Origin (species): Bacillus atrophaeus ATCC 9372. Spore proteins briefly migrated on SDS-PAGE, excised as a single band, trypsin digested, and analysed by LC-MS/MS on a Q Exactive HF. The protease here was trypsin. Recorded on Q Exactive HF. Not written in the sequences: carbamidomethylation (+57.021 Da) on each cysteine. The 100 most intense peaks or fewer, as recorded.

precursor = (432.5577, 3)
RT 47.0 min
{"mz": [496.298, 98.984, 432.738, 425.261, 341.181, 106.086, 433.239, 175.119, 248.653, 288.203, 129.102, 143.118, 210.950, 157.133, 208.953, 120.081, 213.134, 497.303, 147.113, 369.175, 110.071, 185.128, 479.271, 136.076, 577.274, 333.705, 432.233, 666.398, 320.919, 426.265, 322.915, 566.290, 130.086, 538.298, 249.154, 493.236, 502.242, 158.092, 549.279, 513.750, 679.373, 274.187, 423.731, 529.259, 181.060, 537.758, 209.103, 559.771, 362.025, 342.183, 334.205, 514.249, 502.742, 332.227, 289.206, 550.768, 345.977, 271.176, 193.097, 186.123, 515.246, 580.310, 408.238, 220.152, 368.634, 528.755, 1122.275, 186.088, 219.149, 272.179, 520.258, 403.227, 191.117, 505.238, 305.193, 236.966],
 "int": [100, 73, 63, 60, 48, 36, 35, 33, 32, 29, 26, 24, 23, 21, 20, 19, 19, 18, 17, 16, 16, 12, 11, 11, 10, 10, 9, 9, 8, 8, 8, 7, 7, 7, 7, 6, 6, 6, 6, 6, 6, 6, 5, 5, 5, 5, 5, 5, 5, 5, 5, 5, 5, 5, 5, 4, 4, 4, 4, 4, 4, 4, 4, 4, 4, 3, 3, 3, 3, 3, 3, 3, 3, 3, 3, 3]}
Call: ENQTNRGAHIR
Confidence: probable, 85%
PTMs: none
Calculated monoisotopic mass: 1294.6490 Da
Error: +1.7 ppm
Matched intensity: 34%
Source protein: Polyketide synthase of type I (BATR1942_06410, A0ABN3Z9G6)
Position in protein: 2165-2175
Order not shown by the fragments: E1-G7
Ions assigned:
ion	m/z
imm H	110.071
y1-NH3	158.092
y1	175.119
y3(2+)	213.134
y4(2+)	248.653
y4(2+)+i	249.154
y2-NH3	271.176
y2	288.203
y2+i	289.206
y3-NH3	408.238
y3	425.261
y3+i	426.265
y4-NH3	479.271
y4	496.298
y4+i	497.303